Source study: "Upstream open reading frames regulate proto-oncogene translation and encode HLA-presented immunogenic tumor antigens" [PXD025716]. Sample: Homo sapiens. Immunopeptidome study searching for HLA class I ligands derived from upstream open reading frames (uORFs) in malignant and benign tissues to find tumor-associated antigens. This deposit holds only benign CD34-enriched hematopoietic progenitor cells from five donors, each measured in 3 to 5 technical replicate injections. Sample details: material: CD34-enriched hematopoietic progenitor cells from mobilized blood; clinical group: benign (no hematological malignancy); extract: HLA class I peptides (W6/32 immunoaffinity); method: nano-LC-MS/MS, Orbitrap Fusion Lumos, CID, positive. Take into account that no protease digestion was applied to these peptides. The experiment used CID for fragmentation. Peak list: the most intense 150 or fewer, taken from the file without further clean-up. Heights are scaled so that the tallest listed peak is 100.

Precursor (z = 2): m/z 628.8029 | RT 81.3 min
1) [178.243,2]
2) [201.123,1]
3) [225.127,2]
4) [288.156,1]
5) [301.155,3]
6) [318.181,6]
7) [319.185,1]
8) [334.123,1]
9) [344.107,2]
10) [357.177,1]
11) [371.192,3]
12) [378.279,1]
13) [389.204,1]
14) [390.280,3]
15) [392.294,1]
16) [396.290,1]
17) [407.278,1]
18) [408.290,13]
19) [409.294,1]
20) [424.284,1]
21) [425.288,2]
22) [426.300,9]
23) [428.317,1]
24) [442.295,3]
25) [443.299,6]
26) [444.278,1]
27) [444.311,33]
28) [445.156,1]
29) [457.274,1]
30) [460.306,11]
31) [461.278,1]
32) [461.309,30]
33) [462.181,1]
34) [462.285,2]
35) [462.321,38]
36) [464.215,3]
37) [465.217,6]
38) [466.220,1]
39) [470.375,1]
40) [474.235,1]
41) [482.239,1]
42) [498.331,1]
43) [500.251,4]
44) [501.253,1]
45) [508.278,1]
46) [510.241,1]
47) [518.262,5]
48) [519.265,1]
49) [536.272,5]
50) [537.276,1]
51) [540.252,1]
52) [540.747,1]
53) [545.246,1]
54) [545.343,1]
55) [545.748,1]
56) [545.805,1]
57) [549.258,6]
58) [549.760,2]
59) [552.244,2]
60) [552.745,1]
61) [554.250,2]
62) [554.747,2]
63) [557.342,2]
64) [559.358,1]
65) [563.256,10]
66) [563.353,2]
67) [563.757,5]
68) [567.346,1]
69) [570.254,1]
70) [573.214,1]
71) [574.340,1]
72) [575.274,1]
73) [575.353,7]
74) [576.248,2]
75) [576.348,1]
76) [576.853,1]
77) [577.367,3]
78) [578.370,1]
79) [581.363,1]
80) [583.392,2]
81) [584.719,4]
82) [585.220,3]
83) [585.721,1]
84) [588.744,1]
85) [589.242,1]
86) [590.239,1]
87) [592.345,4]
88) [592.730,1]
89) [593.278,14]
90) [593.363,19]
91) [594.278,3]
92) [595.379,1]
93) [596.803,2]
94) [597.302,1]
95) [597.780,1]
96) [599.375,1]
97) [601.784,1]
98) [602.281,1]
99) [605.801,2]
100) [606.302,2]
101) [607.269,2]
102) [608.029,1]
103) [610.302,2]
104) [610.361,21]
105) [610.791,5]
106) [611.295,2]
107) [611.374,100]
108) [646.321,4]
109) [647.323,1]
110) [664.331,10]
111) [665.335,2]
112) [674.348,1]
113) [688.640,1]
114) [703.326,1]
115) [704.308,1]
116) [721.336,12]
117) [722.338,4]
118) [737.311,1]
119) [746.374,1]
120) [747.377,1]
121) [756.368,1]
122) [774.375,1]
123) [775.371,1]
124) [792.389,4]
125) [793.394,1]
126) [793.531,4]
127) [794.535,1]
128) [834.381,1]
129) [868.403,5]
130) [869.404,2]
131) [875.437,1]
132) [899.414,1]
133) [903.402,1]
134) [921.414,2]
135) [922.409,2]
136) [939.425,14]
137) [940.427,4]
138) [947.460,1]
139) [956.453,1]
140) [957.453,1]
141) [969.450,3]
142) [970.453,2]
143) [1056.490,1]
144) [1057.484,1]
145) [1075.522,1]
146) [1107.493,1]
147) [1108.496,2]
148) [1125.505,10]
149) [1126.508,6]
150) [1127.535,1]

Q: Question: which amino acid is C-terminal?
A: Leucine or isoleucine (L/I)

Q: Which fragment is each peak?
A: y2 +WI = 318.18; y3 +M[+15.9949] = 465.22; y4 +Q = 593.28; y5 +Q = 721.34; y6 +F = 868.40; y7 +T = 969.45; y8 +S = 1056.49; b2 +SL = 201.12; b3 +S = 288.16; b4 +T = 389.20; b5 +F = 536.27; b6 +Q = 664.33; b7 +Q = 792.39; b8 +M[+15.9949] = 939.43; b9 +W = 1125.51; y4-NH3 = 576.25; y5-NH3 = 704.31; b4-H2O = 371.19; b5-H2O = 518.26; b6-H2O = 646.32; b7-H2O = 774.38; b8-H2O = 921.41; b9-H2O = 1107.49; a5 = 508.28; parent-CH4SO++ = 596.80; int. QM[+15.9949]W = 462.18; int. STFQ = 464.22; int. QQM[+15.9949]W = 590.24; y2 isotope = 319.19; y3 isotope = 466.22; b5-H2O isotope = 519.27; b5 isotope = 537.28; y4 isotope = 594.28; parent-CH4SO++ isotope = 597.30; b6-H2O isotope = 647.32; b6 isotope = 665.34; y5 isotope = 722.34; b7-H2O isotope = 775.37; b7 isotope = 793.39; y6 isotope = 869.40; b8-H2O isotope = 922.41; b8 isotope = 940.43; y7 isotope = 970.45; y8 isotope = 1057.48; b9-H2O isotope = 1108.50; b9 isotope = 1126.51

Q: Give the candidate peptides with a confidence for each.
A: SLSTFQQM[+15.9949]WI
Est. probability: 99%

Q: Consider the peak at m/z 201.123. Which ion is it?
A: At m/z 201.123: b2, corresponding to the first 2 residues (SL), charge 1+.

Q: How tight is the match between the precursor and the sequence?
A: Error +0.4 ppm vs. calculated m/z 628.8026.

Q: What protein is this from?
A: Actin, cytoplasmic 2 (ACTG1, P63261), residues 348 to 357; it is shared, with other genes numbering 11.